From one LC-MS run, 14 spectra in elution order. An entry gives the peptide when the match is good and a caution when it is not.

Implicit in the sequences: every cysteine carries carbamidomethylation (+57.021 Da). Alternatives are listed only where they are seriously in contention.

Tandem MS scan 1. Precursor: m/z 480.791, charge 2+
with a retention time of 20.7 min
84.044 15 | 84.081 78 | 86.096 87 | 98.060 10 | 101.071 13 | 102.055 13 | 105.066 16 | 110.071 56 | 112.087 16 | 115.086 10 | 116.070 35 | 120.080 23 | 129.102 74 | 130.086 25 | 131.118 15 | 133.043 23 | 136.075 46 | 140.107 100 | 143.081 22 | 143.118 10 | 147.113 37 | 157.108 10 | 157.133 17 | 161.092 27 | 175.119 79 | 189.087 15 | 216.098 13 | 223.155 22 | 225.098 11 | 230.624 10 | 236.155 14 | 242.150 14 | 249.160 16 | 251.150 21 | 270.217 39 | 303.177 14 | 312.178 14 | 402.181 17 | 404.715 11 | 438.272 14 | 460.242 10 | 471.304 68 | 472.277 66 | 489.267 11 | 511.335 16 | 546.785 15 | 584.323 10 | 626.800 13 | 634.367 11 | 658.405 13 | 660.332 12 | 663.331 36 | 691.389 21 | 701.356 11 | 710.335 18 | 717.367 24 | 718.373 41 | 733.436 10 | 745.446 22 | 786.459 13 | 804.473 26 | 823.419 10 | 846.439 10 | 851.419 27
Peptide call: RAVK(prop)FQR (prob. 0.75)
Observed mass: 959.567 Da
Fragment annotation: 175.119 (y1) | 303.177 (y2) | 634.367 (y4) | 733.436 (y5) | 804.473 (y6) | 511.335 (b4) | 658.405 (b5) | 786.459 (b6) | 157.108 (y1-H2O) | 472.277 (parent-NH3++) | 84.044 (Imm-Q-NH3) | 101.071 (Imm-Q) | 112.087 (Imm-R-NH3) | 120.080 (Imm-F)

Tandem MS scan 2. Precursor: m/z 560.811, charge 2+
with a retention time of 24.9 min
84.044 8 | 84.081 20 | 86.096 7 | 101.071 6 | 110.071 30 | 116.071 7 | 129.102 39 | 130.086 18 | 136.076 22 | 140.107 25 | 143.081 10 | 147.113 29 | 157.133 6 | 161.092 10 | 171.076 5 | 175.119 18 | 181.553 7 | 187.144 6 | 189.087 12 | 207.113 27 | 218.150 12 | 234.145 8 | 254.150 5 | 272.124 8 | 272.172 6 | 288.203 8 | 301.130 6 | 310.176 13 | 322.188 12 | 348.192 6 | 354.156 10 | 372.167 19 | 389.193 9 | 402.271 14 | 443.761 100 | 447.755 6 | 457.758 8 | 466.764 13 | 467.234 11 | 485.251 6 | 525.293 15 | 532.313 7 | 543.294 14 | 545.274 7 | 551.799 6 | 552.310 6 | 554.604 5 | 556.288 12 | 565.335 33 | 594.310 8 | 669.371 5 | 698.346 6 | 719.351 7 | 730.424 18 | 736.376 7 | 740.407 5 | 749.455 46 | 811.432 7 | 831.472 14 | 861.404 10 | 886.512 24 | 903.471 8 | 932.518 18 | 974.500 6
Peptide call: AYHK(prop)YK(prop)AK (prob. 0.90)
Matched intensity: 60% | Cleavages seen: 7 of 7 | Protein's organism: Homo sapiens | Observed mass: 1119.607 Da
Fragment annotation: 147.113 (y1) | 218.150 (y2) | 402.271 (y3) | 565.335 (y4) | 749.455 (y5) | 886.512 (y6) | 443.761 (y6++) | 525.293 (y7++) | 372.167 (b3) | 556.288 (b4) | 719.351 (b5) | 903.471 (b6) | 974.500 (b7) | 129.102 (y1-H2O) | 130.086 (y1-NH3) | 354.156 (b3-H2O) | 207.113 (a2) | 301.130 (int YH) | 322.188 (int HK(prop)) | 348.192 (int K(prop)Y) | 485.251 (int YHK(prop)) | 532.313 (int K(prop)YK(prop)) | 669.371 (int HK(prop)YK(prop)) | 84.081 (Imm-K-NH3) | 110.071 (Imm-H) | 136.076 (Imm-Y)

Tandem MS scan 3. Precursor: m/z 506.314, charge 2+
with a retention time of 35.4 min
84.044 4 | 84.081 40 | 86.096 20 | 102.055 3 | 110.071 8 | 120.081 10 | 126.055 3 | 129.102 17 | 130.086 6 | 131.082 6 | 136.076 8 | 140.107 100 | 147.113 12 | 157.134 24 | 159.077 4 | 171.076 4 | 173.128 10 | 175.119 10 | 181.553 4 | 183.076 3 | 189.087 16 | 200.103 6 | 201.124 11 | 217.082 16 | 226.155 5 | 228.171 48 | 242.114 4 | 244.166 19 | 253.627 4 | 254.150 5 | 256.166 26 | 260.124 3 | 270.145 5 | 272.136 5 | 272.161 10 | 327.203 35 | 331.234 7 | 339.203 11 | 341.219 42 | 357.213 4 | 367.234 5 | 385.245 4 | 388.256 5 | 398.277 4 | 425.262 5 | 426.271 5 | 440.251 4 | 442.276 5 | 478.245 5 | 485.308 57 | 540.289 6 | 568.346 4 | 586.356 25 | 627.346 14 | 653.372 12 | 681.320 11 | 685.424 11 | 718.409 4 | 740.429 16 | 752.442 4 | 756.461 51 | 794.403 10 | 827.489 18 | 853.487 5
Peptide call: K(prop)AAVTPGK(prop)K (prob. 0.90)
Matched intensity: 47% | Cleavages seen: 7 of 8 | Protein's organism: Homo sapiens | Observed mass: 1010.613 Da
Fragment annotation: 147.113 (y1) | 331.234 (y2) | 388.256 (y3) | 485.308 (y4) | 586.356 (y5) | 685.424 (y6) | 756.461 (y7) | 256.166 (b2) | 327.203 (b3) | 426.271 (b4) | 129.102 (y1-H2O) | 130.086 (y1-NH3) | 568.346 (y5-H2O) | 157.134 (a1) | 228.171 (a2) | 398.277 (a4) | 254.150 (int AVT-H2O) | 272.161 (int AVT) | 339.203 (int PGK(prop)) | 440.251 (int TPGK(prop)) | 84.081 (Imm-K-NH3)

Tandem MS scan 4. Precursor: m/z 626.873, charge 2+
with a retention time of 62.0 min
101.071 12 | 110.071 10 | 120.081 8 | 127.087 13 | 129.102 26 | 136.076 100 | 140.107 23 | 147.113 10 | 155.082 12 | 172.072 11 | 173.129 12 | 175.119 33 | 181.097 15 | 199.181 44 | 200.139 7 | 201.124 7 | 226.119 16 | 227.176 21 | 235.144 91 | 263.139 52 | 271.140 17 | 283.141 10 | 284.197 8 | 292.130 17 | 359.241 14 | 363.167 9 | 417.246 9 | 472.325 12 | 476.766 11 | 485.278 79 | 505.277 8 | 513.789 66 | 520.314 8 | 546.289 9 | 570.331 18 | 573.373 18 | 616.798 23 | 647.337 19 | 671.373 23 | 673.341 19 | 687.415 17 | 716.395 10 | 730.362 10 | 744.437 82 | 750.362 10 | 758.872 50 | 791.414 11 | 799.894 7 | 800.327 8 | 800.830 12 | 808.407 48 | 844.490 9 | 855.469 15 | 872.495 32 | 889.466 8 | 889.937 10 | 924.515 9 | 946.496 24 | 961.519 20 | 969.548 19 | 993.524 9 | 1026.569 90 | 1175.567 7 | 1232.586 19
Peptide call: ILGPQGNTIK(prop)R (prob. 0.90)
Matched intensity: 45% | Cleavages seen: 10 of 10 | Protein's organism: Homo sapiens | Observed mass: 1251.731 Da
Fragment annotation: 175.119 (y1) | 359.241 (y2) | 472.325 (y3) | 573.373 (y4) | 687.415 (y5) | 744.437 (y6) | 872.495 (y7) | 969.548 (y8) | 485.278 (y8++) | 1026.569 (y9) | 513.789 (y9++) | 570.331 (y10++) | 227.176 (b2) | 284.197 (b3) | 855.469 (y7-NH3) | 476.766 (y8-NH3++) | 505.277 (y9-NH3++) | 199.181 (a2) | 127.087 (int GP-CO) | 155.082 (int GP) | 172.072 (int GN) | 226.119 (int PQ) | 283.141 (int GPQ) | 101.071 (Imm-Q)

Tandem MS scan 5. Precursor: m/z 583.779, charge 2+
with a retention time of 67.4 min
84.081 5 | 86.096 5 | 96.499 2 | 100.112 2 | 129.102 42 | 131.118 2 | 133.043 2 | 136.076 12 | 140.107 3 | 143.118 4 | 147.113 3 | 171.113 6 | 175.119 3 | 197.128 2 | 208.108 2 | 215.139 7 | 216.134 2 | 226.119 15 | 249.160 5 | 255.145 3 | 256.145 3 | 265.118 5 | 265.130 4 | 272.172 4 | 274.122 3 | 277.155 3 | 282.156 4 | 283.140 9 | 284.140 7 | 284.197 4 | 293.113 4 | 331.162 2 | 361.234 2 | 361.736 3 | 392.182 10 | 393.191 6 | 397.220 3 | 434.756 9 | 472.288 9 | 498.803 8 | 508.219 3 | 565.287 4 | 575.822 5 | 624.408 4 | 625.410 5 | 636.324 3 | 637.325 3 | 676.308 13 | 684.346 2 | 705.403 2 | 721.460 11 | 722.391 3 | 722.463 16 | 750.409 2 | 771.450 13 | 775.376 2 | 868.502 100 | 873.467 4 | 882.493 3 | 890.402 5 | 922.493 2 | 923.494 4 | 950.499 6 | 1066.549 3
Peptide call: LYDVPAN(deam)SMR (prob. 0.85)
Matched intensity: 15% | Cleavages seen: 6 of 9 | Protein's organism: Homo sapiens | Observed mass: 1165.543 Da
Fragment annotation: 175.119 (y1) | 393.191 (y3) | 508.219 (y4) | 676.308 (y6) | 775.376 (y7) | 890.402 (y8) | 277.155 (b2) | 392.182 (b3) | 249.160 (a2) | 86.096 (Imm-L/I) | 136.076 (Imm-Y)

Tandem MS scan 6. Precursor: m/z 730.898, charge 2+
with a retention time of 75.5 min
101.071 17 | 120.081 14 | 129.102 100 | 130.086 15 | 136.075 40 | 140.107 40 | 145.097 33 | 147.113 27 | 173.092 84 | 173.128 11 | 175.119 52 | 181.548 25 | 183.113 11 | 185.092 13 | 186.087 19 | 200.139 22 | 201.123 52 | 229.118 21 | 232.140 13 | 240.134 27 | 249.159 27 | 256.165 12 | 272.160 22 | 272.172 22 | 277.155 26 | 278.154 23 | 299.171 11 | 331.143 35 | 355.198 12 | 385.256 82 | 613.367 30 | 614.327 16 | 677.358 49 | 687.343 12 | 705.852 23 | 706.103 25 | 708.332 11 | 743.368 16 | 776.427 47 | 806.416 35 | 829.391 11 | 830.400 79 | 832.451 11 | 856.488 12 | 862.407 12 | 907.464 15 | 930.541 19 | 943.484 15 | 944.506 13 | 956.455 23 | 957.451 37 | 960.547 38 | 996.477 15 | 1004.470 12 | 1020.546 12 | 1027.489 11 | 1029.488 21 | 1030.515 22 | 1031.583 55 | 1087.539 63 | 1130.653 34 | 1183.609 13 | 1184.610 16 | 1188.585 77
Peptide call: AMQVAK(prop)VSTASVGR (prob. 0.90)
Matched intensity: 19% | Cleavages seen: 7 of 13 | Protein's organism: Homo sapiens | Observed mass: 1459.781 Da
Fragment annotation: 175.119 (y1) | 232.140 (y2) | 677.358 (y7) | 776.427 (y8) | 960.547 (y9) | 1031.583 (y10) | 1130.653 (y11) | 331.143 (b3) | 101.071 (Imm-Q)

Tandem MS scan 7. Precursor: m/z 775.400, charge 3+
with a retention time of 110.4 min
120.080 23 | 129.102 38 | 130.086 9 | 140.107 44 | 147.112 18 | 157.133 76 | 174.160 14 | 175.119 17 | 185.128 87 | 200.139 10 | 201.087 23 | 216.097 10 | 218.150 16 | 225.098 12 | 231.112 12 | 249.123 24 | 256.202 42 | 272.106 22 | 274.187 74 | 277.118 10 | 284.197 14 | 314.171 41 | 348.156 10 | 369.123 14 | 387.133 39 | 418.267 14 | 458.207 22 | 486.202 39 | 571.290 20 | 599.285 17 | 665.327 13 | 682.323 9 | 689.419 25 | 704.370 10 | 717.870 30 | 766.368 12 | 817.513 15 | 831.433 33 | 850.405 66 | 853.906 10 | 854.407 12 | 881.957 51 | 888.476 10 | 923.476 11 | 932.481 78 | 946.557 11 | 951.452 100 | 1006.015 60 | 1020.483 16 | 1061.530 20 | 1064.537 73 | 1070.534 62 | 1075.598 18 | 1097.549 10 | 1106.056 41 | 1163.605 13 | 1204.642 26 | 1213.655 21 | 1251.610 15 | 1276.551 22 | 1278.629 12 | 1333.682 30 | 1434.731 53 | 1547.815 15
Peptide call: IAEFTTNLTEEEEKSK(prop)SLAK (prob. 0.80)
Observed mass: 2323.178 Da
Fragment annotation: 147.112 (y1) | 218.150 (y2) | 418.267 (y4) | 689.419 (y6) | 817.513 (y7) | 946.557 (y8) | 1075.598 (y9) | 1204.642 (y10) | 1333.682 (y11) | 1434.731 (y12) | 717.870 (y12++) | 1547.815 (y13) | 831.433 (y14++) | 881.957 (y15++) | 932.481 (y16++) | 1006.015 (y17++) | 1070.534 (y18++) | 1106.056 (y19++) | 185.128 (b2) | 314.171 (b3) | 129.102 (y1-H2O) | 130.086 (y1-NH3) | 200.139 (y2-H2O) | 923.476 (y16-H2O++) | 1061.530 (y18-H2O++) | 1097.549 (y19-NH3++) | 157.133 (a2) | 201.087 (int AE) | 216.097 (int TN) | 231.112 (int FT-H2O) | 249.123 (int FT) | 277.118 (int EF) | 348.156 (int AEF) | 120.080 (Imm-F)

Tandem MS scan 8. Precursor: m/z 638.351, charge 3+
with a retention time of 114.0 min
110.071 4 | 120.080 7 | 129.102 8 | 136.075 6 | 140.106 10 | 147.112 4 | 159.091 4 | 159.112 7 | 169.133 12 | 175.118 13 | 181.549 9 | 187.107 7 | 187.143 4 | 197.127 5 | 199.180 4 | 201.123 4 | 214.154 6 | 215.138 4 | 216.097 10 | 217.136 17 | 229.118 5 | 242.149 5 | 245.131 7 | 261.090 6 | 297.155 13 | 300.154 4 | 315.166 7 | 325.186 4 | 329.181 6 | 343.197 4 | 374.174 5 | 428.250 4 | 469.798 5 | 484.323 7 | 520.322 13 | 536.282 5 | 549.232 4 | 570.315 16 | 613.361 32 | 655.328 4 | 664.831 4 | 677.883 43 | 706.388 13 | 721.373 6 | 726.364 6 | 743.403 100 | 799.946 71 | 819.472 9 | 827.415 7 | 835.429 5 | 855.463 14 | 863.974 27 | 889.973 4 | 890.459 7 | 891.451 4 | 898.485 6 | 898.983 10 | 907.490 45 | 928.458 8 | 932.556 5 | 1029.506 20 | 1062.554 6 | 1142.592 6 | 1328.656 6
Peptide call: VSQLMEWTNK(prop)RPVIR (prob. 0.85)
Matched intensity: 69% | Cleavages seen: 10 of 14 | Protein's organism: Homo sapiens | Observed mass: 1912.031 Da
Fragment annotation: 175.118 (y1) | 484.323 (y4) | 469.798 (y7++) | 520.322 (y8++) | 613.361 (y9++) | 677.883 (y10++) | 743.403 (y11++) | 799.946 (y12++) | 863.974 (y13++) | 907.490 (y14++) | 187.107 (b2) | 315.166 (b3) | 428.250 (b4) | 855.463 (y13-NH3++) | 898.485 (y14-H2O++) | 898.983 (y14-NH3++) | 297.155 (b3-H2O) | 159.112 (a2) | 169.133 (int PV-CO) | 197.127 (int PV) | 214.154 (int QL-CO) | 216.097 (int SQ) | 217.136 (int LM-CO) | 242.149 (int QL) | 245.131 (int LM) | 261.090 (int ME) | 329.181 (int SQL) | 374.174 (int LME) | 159.091 (Imm-W)

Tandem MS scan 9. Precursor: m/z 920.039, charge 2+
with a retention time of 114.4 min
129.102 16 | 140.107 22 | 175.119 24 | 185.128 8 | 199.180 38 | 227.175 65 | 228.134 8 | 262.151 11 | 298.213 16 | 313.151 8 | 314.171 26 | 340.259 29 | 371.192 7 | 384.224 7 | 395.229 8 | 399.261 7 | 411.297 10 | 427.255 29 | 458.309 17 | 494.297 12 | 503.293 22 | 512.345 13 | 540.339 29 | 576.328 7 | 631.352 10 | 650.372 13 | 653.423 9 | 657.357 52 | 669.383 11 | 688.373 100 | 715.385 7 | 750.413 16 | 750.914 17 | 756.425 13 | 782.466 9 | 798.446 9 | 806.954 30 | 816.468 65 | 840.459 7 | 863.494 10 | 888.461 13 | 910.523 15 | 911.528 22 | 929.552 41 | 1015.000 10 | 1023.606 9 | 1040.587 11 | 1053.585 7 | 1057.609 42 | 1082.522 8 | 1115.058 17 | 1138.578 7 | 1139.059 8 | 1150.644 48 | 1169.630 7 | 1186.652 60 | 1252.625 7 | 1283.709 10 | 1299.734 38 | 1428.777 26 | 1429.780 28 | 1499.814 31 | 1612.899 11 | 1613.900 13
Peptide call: ILLAELEQLKGQGK(prop)SR (prob. 0.90)
Matched intensity: 74% | Cleavages seen: 14 of 15 | Protein's organism: Homo sapiens | Observed mass: 1838.063 Da
Fragment annotation: 175.119 (y1) | 262.151 (y2) | 503.293 (y4) | 631.352 (y5) | 688.373 (y6) | 816.468 (y7) | 929.552 (y8) | 1057.609 (y9) | 1186.652 (y10) | 1299.734 (y11) | 650.372 (y11++) | 1428.777 (y12) | 1499.814 (y13) | 750.413 (y13++) | 1612.899 (y14) | 806.954 (y14++) | 863.494 (y15++) | 227.175 (b2) | 340.259 (b3) | 411.297 (b4) | 540.339 (b5) | 653.423 (b6) | 782.466 (b7) | 910.523 (b8) | 1023.606 (b9) | 1040.587 (y9-NH3) | 1169.630 (y10-NH3) | 199.180 (a2) | 512.345 (a5) | 911.528 (parent-NH3++) | 185.128 (int LA) | 298.213 (int LLA) | 314.171 (int LAE) | 371.192 (int LEQ) | 427.255 (int LLAE) | 750.914 (y13++ M+1) | 1429.780 (y12 M+1) | 1613.900 (y14 M+1)

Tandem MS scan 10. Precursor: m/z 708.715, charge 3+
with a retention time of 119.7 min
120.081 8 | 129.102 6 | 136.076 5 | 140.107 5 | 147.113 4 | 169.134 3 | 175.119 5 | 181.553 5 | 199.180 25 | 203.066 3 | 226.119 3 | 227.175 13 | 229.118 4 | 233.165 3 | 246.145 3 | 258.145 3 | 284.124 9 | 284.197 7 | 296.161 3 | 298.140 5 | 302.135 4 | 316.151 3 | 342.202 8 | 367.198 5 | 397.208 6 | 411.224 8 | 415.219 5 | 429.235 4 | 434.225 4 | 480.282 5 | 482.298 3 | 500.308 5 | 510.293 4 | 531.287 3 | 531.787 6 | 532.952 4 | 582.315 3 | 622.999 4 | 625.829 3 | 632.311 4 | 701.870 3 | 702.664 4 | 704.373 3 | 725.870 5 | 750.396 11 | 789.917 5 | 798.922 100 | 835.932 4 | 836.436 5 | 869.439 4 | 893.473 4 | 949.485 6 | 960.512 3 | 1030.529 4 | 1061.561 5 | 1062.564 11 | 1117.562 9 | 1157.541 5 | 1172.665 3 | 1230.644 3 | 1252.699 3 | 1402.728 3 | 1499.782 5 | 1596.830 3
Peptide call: LLDSVPPTAISHFK(prop)QSAEK (prob. 0.85)
Matched intensity: 71% | Cleavages seen: 12 of 18 | Protein's organism: Homo sapiens | Observed mass: 2123.123 Da
Fragment annotation: 147.113 (y1) | 434.225 (y4) | 893.473 (y7) | 1030.529 (y8) | 1117.562 (y9) | 1230.644 (y10) | 1402.728 (y12) | 701.870 (y12++) | 1499.782 (y13) | 750.396 (y13++) | 1596.830 (y14) | 798.922 (y14++) | 949.485 (y17++) | 227.175 (b2) | 342.202 (b3) | 429.235 (b4) | 129.102 (y1-H2O) | 258.145 (y2-H2O) | 789.917 (y14-H2O++) | 411.224 (b4-H2O) | 510.293 (b5-H2O) | 199.180 (a2) | 1062.564 (parent++) | 203.066 (int DS) | 229.118 (int LD) | 284.124 (int DSV-H2O) | 296.161 (int PPT) | 298.140 (int LDS-H2O) | 302.135 (int DSV) | 316.151 (int LDS) | 367.198 (int PPTA) | 415.219 (int LDSV) | 480.282 (int PPTAI) | 120.081 (Imm-F)

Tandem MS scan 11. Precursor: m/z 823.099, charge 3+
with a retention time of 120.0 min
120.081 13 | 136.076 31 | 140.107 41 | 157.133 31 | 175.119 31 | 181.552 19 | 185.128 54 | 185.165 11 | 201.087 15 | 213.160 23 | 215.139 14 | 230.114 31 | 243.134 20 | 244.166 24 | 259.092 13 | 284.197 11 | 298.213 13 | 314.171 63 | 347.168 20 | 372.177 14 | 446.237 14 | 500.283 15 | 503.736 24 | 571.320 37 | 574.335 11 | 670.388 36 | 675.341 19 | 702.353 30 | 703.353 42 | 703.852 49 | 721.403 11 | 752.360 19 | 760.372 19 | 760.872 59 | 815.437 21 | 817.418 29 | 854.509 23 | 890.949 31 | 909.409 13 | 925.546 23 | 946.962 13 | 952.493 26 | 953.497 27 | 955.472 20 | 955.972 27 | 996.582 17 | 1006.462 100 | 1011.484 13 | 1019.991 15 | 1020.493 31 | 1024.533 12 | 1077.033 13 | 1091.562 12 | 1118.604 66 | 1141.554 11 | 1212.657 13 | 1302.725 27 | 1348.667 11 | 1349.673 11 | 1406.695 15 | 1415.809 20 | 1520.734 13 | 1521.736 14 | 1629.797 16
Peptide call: KFNALFAQGNYSEAAK(prop)VAANAPK selected as M+1 (prob. 0.90)
Matched intensity: 17% | Cleavages seen: 11 of 22 | Protein's organism: Homo sapiens | Observed mass: 2466.275 Da (M+1 peak)
Fragment annotation: 244.166 (y2) | 500.283 (y5) | 571.320 (y6) | 670.388 (y7) | 854.509 (y8) | 925.546 (y9) | 996.582 (y10) | 1212.657 (y12) | 574.335 (b5) | 721.403 (b6) | 1091.562 (b10) | 120.081 (Imm-F) | 136.076 (Imm-Y)

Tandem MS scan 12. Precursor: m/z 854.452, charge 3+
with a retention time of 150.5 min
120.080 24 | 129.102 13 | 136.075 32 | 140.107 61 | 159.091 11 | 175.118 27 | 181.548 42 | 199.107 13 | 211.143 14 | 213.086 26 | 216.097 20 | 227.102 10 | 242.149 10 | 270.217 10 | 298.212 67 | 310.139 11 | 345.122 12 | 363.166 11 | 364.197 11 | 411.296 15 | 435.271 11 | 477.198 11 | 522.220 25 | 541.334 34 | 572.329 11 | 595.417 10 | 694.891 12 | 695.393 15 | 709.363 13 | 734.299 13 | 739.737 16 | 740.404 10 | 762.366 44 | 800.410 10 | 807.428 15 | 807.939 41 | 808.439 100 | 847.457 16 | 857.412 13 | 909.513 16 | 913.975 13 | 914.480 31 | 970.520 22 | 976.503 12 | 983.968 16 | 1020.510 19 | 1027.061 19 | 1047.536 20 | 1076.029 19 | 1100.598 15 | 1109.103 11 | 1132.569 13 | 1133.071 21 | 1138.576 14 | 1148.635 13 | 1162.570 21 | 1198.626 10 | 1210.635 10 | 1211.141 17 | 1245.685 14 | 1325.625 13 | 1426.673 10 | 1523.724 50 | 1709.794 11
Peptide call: IK(prop)LK(prop)GTVGEPTYDAEFQHFLR (prob. 0.90)
Matched intensity: 38% | Cleavages seen: 14 of 20 | Protein's organism: Homo sapiens | Observed mass: 2560.334 Da
Fragment annotation: 175.118 (y1) | 435.271 (y3) | 572.329 (y4) | 847.457 (y6) | 976.503 (y7) | 1047.536 (y8) | 1162.570 (y9) | 1325.625 (y10) | 1426.673 (y11) | 1523.724 (y12) | 762.366 (y12++) | 1709.794 (y14) | 983.968 (y17++) | 1076.029 (y18++) | 1132.569 (y19++) | 298.212 (b2) | 411.296 (b3) | 595.417 (b4) | 270.217 (a2) | 477.198 (int PTYD) | 120.080 (Imm-F) | 136.075 (Imm-Y) | 1133.071 (y19++ M+1)

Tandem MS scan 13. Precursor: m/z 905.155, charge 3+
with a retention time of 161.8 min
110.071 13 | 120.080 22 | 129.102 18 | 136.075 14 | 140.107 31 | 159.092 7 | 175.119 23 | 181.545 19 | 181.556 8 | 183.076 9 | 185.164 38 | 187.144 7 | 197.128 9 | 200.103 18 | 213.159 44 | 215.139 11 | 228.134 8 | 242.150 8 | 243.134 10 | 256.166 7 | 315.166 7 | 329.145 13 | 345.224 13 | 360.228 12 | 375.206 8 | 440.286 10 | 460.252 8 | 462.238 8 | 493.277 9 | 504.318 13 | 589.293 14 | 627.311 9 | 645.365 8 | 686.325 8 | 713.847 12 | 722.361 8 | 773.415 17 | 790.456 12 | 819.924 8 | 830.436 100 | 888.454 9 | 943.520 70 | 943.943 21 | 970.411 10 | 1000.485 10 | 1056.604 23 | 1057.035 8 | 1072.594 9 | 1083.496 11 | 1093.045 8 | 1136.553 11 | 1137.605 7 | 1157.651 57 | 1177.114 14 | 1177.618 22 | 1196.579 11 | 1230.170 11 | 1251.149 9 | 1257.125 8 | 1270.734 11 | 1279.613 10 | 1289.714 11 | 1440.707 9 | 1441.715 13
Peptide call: VIFPAAEDKDQDLITIIGK(prop)EDAVR selected as M+1 (prob. 0.90)
Matched intensity: 53% | Cleavages seen: 12 of 23 | Protein's organism: Homo sapiens | Observed mass: 2712.443 Da (M+1 peak)
Fragment annotation: 175.119 (y1) | 345.224 (y3) | 460.252 (y4) | 589.293 (y5) | 773.415 (y6) | 830.436 (y7) | 943.520 (y8) | 1056.604 (y9) | 1157.651 (y10) | 1270.734 (y11) | 1177.114 (y21++) | 213.159 (b2) | 360.228 (b3) | 819.924 (b15-H2O++) | 185.164 (a2) | 187.144 (int IT-CO) | 197.128 (int IT-H2O) | 215.139 (int IT) | 242.150 (int GK(prop)) | 120.080 (Imm-F) | 1177.618 (y21++ M+1)

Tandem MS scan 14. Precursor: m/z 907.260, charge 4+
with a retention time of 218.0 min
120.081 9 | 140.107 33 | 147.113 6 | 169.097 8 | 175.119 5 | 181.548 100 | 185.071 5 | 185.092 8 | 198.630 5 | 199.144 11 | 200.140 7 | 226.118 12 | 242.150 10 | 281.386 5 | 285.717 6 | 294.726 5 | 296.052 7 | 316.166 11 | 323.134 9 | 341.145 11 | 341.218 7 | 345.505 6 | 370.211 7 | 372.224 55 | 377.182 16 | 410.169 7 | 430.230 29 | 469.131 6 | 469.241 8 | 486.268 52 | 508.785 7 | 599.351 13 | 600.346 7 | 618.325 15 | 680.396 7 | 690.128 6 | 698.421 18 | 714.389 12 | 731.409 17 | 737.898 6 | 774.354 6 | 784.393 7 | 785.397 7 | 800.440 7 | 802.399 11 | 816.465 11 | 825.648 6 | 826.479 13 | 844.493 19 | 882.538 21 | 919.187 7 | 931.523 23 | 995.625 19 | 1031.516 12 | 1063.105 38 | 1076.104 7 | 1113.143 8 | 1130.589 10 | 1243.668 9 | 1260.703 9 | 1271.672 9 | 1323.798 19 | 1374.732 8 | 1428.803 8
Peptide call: TFQLQLLSPSSSIVPAFNTGTITQVIK(prop)VLNPQK (prob. 0.40)
Observed mass: 3625.011 Da
Fragment annotation: 147.113 (y1) | 372.224 (y3) | 486.268 (y4) | 599.351 (y5) | 698.421 (y6) | 882.538 (y7) | 995.625 (y8) | 1323.798 (y11) | 1063.105 (y19++) | 377.182 (b3) | 618.325 (b5) | 731.409 (b6) | 844.493 (b7) | 931.523 (b8) | 469.241 (y4-NH3) | 714.389 (b6-NH3) | 826.479 (b7-H2O) | 1271.672 (b12-H2O) | 169.097 (int PA) | 185.092 (int SP) | 226.118 (int PQ) | 242.150 (int QL) | 316.166 (int PAF) | 341.218 (int QVI) | 370.211 (int QLQ) | 120.081 (Imm-F)

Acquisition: The study covers Escherichia coli and Homo sapiens. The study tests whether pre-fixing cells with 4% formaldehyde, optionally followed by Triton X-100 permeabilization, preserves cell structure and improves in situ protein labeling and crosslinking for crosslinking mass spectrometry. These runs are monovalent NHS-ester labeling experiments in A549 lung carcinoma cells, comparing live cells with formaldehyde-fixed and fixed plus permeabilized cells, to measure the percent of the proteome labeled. Recorded for this sample: strain: A549; material: cells; treatment: 4% formaldehyde fixation; dose: 1 mM labeling reagent; time: 30 min labeling; medium: Ham's F-12K with 10% FBS. The digest was prepared with trypsin. Recorded with HCD fragmentation (instrument: Orbitrap Eclipse).